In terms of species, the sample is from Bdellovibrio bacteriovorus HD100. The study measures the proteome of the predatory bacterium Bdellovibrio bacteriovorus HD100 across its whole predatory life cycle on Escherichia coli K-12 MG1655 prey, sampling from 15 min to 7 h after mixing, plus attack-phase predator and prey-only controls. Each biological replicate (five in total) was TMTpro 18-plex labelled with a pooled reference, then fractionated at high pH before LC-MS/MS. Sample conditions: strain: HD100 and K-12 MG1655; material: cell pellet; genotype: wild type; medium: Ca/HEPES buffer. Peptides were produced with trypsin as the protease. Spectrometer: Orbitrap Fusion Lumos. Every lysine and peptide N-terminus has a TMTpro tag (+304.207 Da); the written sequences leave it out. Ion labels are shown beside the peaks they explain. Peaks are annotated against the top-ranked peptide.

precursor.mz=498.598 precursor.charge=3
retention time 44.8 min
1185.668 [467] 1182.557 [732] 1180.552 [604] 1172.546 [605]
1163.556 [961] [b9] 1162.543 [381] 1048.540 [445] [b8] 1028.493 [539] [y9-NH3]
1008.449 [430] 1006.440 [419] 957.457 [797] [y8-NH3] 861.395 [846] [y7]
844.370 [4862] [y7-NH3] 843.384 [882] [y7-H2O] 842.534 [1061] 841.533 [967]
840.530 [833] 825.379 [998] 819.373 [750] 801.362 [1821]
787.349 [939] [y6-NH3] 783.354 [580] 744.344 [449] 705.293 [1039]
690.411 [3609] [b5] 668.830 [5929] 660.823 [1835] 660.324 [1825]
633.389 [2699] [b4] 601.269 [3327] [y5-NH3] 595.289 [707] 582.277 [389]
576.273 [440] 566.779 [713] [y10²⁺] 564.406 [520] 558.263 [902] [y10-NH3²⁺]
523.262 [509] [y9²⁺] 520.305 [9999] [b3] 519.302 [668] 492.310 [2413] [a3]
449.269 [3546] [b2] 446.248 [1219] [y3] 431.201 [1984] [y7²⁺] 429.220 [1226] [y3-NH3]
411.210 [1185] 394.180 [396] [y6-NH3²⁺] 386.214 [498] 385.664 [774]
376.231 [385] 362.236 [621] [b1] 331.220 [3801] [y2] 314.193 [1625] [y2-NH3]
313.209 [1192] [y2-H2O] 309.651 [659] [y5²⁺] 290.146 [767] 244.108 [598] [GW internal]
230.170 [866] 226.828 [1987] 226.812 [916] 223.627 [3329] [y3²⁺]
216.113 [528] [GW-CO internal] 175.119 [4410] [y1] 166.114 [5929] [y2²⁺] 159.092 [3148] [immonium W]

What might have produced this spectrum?
#1 GSAIGWGDDRR: 0.99

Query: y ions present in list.
y1, y2, y3, y5, y7, y9 and y10.